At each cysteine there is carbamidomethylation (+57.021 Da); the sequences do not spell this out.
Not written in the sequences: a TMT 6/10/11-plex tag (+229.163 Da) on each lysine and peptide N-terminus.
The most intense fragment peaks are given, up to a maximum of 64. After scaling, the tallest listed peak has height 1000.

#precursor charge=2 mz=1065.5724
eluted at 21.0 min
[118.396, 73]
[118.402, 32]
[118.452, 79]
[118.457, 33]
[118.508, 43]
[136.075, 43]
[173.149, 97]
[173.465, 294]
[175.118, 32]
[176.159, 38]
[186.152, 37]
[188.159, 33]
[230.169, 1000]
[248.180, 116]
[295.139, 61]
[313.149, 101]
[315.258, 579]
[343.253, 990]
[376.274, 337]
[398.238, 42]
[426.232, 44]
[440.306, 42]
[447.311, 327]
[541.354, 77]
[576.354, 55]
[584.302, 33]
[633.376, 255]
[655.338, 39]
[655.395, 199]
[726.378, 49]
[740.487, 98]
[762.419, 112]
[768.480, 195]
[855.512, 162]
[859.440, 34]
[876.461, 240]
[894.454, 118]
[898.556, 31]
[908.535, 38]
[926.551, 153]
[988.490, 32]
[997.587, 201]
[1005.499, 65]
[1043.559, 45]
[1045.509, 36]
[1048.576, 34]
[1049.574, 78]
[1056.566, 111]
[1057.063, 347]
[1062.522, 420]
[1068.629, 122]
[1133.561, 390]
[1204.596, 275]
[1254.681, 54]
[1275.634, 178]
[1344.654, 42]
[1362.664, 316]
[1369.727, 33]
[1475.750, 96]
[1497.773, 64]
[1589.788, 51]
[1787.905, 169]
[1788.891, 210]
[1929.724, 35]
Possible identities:
1) LPTNLSAAAGENEGEAK | secure, 99%
Formula: C85[13C]8H154N22[15N]2O32; Explained intensity: 84%; Cleavages seen: 16 of 16; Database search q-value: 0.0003; Protein: Guanine nucleotide-exchange factor SEC12 (CTHT_0024240, G0S5B7); Precursor neutral mass: 2129.130 Da
Matched peaks: 376.274: y1 | 447.311: y2 | 576.354: y3 | 633.376: y4 | 762.419: y5 | 876.461: y6 | 1005.499: y7 | 1062.522: y8 | 1133.561: y9 | 1204.596: y10 | 1275.634: y11 | 1362.664: y12 | 1475.750: y13 | 1589.788: y14 | 1787.905: y16 | 894.454: y16++ | 343.253: b1 | 440.306: b2 | 541.354: b3 | 655.395: b4 | 768.480: b5 | 855.512: b6 | 926.551: b7 | 997.587: b8 | 1068.629: b9 | 1254.681: b11 | 1497.773: b13 | 859.440: y6-NH3 | 1344.654: y12-H2O | 908.535: b7-H2O | 315.258: a1 | 740.487: a5 | 898.556: a7 | 1056.566: precursor-H2O++ | 1057.063: precursor-NH3++ | 295.139: int PTN-H2O | 313.149: int PTN | 426.232: int PTNL | 584.302: int PTNLSA | 230.169: tag ion

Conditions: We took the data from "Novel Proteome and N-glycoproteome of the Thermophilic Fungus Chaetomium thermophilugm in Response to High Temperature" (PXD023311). Taxonomy: Thermochaetoides thermophila. Sample conditions: strain: CGMCC 3.17990; material: mycelium; medium: CCM medium; time: 3 days growth; temperature: 30, 50 and 55 °C mixed in one TMT set; fraction: 11. Digestion protease: trypsin. MS2 spectra: HCD, acquired on Q Exactive Plus.